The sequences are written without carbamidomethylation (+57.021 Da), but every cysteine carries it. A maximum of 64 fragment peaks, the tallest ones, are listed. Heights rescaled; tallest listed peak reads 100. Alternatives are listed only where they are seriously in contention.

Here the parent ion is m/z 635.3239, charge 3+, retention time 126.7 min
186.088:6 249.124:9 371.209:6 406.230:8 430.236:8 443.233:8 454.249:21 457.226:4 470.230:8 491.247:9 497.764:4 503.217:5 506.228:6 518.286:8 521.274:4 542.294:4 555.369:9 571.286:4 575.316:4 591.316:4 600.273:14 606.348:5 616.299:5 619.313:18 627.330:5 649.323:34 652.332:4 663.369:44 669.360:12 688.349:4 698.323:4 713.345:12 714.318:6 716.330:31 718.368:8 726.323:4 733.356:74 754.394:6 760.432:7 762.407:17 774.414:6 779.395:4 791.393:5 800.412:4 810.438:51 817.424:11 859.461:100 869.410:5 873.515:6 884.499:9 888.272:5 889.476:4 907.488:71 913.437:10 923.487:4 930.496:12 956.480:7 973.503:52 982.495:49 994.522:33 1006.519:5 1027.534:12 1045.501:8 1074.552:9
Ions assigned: y4+ (518.286), y5+ +M (649.323), y6+ +I (762.407), y7+ +P (859.461), y7++ (430.236), y8+ +N (973.503), y9+ +T (1074.552), b4+ (506.228), b5+ +I (619.313), b6+ +N (733.356), b9+ +PTN (1045.501), y8-NH3+ (956.480), b6-CH4SO+ (669.360), b6-NH3+ (716.330), b8-H2O++ (457.226), a5+ (591.316), internal IMEE (503.217), internal PIMEE (600.273)
Proposed sequence: KTM(ox)EINPTNPIMEELK
Estimated confidence: firm, 99%
Could also be: n/a
Modifications: oxidation on M3
Mass error: +3.6 ppm
Intensity explained: 44%
Probably co-isolated: EFSPFGSITSAK, charge 2, m/z 635.82; its peaks: y4+ (406.230), y6+ (606.348), y7+ (663.369), y8+ (810.438), y9+ (907.488), y10+ (994.522)

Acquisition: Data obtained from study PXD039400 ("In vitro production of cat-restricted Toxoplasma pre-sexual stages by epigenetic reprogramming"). Species listed for the study: Homo sapiens and Toxoplasma gondii RH. Experimental condition: strain: RH AP2XII-1 mAID / AP2XI-2 mAID; material: infected human foreskin fibroblast cells; genotype: AP2XII-1 and AP2XI-2 conditional double knockdown (auxin-inducible degron); treatment: indole-3-acetic acid (AP2 depletion); time: 48 h; medium: DMEM with 10% fetal bovine serum. Peptides were produced with trypsin as the protease. Instrument = Q Exactive HF.